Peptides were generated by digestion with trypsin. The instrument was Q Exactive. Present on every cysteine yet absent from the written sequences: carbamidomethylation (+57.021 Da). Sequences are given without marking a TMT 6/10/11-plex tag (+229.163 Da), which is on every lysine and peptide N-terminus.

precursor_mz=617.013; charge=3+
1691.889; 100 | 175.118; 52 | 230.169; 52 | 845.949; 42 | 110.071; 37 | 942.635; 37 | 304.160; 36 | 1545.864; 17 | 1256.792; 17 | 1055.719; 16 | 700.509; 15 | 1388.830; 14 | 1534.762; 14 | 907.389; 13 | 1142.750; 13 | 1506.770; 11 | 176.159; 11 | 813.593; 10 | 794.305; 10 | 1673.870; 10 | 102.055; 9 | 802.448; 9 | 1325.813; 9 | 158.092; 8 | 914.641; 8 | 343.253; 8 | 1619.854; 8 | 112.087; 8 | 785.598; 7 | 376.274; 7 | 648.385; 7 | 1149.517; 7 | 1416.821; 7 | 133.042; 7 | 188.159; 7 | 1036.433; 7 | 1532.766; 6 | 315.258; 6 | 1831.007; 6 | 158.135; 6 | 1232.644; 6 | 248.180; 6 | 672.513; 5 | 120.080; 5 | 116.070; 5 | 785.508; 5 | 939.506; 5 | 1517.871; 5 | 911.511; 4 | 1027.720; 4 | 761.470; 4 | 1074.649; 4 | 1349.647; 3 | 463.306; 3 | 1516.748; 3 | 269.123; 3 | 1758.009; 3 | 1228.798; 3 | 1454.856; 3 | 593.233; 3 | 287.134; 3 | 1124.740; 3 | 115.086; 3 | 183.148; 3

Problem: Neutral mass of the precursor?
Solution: 1848.017 Da = 3 × (m/z − 1.00728).

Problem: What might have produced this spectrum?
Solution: LKLELSNCEER
How sure: 99%

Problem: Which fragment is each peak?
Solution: 102.055 = E immonium; 112.087 = R-NH3 immonium; 133.042 = C(cam) immonium; 158.092 = y1-NH3+; 175.118 = y1+; 230.169 = intact tag; 287.134 = y2-NH3+; 304.160 = y2+; 315.258 = a1+; 343.253 = b1+; 463.306 = b4-NH3++; 593.233 = y4+; 672.513 = a2+; 700.509 = b2+; 785.598 = a3+; 794.305 = y6+; 813.593 = b3+; 907.389 = y7+; 914.641 = a4+; 942.635 = b4+; 1027.720 = a5+; 1036.433 = y8+; 1055.719 = b5+; 1124.740 = b6-H2O+; 1142.750 = b6+; 1149.517 = y9+; 1228.798 = a7+; 1256.792 = b7+; 1388.830 = a8+; 1416.821 = b8+; 1506.770 = y10+; 1517.871 = a9+; 1545.864 = b9+